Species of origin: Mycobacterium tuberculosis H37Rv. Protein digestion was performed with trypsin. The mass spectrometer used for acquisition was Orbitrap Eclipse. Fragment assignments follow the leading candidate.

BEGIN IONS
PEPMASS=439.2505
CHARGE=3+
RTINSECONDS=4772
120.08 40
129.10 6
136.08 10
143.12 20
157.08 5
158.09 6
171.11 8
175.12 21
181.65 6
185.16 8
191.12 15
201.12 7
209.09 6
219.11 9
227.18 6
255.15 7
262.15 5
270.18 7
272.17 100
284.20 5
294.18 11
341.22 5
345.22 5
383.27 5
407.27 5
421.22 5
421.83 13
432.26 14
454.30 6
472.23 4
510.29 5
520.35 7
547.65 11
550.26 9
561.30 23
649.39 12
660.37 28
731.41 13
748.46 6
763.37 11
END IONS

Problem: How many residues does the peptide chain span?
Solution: The peptide is 13 residues long.

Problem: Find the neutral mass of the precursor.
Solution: By the relation M = (m/z − 1.00728) × 3, M is 1314.730 Da.

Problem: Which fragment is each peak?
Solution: 272.17 is y2+, 175.12 is y1+, 143.12 is a2+, 763.37 is y7+, 136.08 is imm(Y), 550.26 is y4+, 171.11 is b2+, 255.15 is y2-NH3+, 270.18 is b3+, 454.30 is b5+, 158.09 is y1-NH3+, 284.20 is int. VIA, 383.27 is b4+, 341.22 is int. IAVG

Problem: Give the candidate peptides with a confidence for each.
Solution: AVVIAVGGVYDPR [99%]